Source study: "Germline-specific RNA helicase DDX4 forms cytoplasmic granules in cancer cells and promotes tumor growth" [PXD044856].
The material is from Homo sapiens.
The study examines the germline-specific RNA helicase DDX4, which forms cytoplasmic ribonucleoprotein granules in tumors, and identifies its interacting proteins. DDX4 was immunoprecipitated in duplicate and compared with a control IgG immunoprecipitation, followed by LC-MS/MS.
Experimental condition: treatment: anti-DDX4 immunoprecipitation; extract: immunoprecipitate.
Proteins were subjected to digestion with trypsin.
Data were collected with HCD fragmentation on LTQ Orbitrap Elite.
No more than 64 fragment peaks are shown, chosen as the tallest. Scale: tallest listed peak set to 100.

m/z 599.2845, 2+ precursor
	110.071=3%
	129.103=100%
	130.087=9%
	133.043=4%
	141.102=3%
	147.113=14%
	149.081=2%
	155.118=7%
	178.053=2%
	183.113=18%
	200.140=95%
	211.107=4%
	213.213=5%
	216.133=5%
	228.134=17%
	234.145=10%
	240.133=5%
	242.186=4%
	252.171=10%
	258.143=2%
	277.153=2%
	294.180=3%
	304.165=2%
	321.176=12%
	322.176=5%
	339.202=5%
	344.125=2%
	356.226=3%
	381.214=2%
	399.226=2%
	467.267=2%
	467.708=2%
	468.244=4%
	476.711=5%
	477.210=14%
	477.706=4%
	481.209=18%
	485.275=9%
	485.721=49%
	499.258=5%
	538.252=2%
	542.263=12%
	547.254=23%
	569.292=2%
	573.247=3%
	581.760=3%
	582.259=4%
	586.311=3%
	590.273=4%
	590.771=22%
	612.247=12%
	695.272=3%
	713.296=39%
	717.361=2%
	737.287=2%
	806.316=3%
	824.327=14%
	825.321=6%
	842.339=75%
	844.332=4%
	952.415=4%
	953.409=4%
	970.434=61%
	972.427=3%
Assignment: NLKETMC[Carbamidomethyl]SSK [firm]
Molecular formula: C47H84N14O18S2
Intensity explained: 82%
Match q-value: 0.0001
Taxon: Homo sapiens
Neutral mass: 1196.554 Da
What each peak is:
	110.071=3% (?)
	129.103=100% (y1-H2O)
	130.087=9% (y1-NH3)
	133.043=4% (imm. C(cam))
	141.102=3% (?)
	147.113=14% (y1)
	149.081=2% (?)
	155.118=7% (?)
	178.053=2% (?)
	183.113=18% (?)
	200.140=95% (a2)
	211.107=4% (b2-NH3)
	213.213=5% (?)
	216.133=5% (y2-H2O)
	228.134=17% (b2)
	234.145=10% (y2)
	240.133=5% (internal-KE-H2O)
	242.186=4% (internal-LK)
	252.171=10% (?)
	258.143=2% (internal-KE)
	277.153=2% (?)
	294.180=3% (?)
	304.165=2% (?)
	321.176=12% (y3)
	322.176=5% (?)
	339.202=5% (b3-NH3)
	344.125=2% (?)
	356.226=3% (b3)
	381.214=2% (?)
	399.226=2% (?)
	467.267=2% (?)
	467.708=2% (?)
	468.244=4% (b4-NH3)
	476.711=5% (y8-H2O(2+))
	477.210=14% (y8-NH3(2+))
	477.706=4% (?)
	481.209=18% (y4)
	485.275=9% (b4)
	485.721=49% (y8(2+))
	499.258=5% (?)
	538.252=2% (?)
	542.263=12% (y9(2+))
	547.254=23% (?)
	569.292=2% (b5-NH3)
	573.247=3% (?)
	581.760=3% (?)
	582.259=4% (?)
	586.311=3% (?)
	590.273=4% (prec-H2O(2+))
	590.771=22% (prec-NH3(2+))
	612.247=12% (y5)
	695.272=3% (?)
	713.296=39% (y6)
	717.361=2% (b6)
	737.287=2% (?)
	806.316=3% (?)
	824.327=14% (y7-H2O)
	825.321=6% (?)
	842.339=75% (y7)
	844.332=4% (?)
	952.415=4% (y8-H2O)
	953.409=4% (y8-NH3)
	970.434=61% (y8)
	972.427=3% (?)